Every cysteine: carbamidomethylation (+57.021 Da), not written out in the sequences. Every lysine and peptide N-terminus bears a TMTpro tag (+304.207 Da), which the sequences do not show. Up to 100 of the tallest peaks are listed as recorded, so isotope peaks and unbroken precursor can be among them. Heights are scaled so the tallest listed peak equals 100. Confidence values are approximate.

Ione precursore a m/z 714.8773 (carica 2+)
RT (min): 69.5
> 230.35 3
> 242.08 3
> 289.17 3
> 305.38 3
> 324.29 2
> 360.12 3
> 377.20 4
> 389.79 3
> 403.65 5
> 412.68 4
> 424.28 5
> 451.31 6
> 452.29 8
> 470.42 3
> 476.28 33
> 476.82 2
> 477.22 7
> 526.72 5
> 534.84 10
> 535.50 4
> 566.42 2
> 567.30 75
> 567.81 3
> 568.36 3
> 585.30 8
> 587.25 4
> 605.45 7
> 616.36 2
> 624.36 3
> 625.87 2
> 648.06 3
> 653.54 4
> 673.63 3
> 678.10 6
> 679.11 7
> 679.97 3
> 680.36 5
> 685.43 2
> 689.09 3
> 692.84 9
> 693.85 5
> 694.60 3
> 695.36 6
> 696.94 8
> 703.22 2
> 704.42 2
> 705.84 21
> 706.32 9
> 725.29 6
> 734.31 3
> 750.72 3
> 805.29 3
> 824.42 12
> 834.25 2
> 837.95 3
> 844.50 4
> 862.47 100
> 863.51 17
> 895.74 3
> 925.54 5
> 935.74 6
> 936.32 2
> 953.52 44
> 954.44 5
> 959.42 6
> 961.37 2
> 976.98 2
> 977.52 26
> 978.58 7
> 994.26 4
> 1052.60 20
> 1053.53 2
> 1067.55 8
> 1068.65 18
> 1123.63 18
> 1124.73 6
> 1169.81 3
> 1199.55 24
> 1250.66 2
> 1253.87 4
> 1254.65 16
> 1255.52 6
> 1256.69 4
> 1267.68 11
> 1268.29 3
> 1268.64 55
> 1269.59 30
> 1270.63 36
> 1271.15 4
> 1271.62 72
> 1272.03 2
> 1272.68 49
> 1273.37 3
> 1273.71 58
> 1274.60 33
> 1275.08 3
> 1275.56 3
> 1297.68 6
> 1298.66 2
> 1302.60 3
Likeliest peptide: FDGTVEVAMR (prob. 99%)
Chemical formula: C56[13C]7H102N14[15N]2O19S; Calculated monoisotopic mass: 1427.7403 Da; Explained intensity: 40%; Backbone bonds with an ion: 9 of 9; Protein: Large ribosomal subunit protein uL1 (rplA, A0A291QDL4); Location: 37-46; Protein's organism: Streptomyces formicae; Neutral mass: 1427.740 Da; Residues the ladder does not order: none
Marked peaks:
289.17  y2-NH3+
377.20  y3+
424.28  a1+
452.29  b1+
476.28  y4+
567.30  b2+
624.36  b3+
704.42  y6+
705.84  precursor-H2O++
824.42  b5+
844.50  y8-H2O+
862.47  y8+
863.51  y8+ isotope
925.54  a6+
953.52  b6+
954.44  b6+ isotope
977.52  y9+
978.58  y9+ isotope
1052.60  b7+
1053.53  b7+ isotope
1123.63  b8+
1124.73  b8+ isotope
1254.65  b9+
1255.52  b9+ isotope

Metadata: This one is from Streptomyces formicae. Experimental condition: material: whole-cell biomass; medium: SFM agar; time: 5 days growth. Cleavage enzyme: trypsin. Instrument: Orbitrap Eclipse; fragmentation: CID. Fragment tolerance: 0.5 m/z.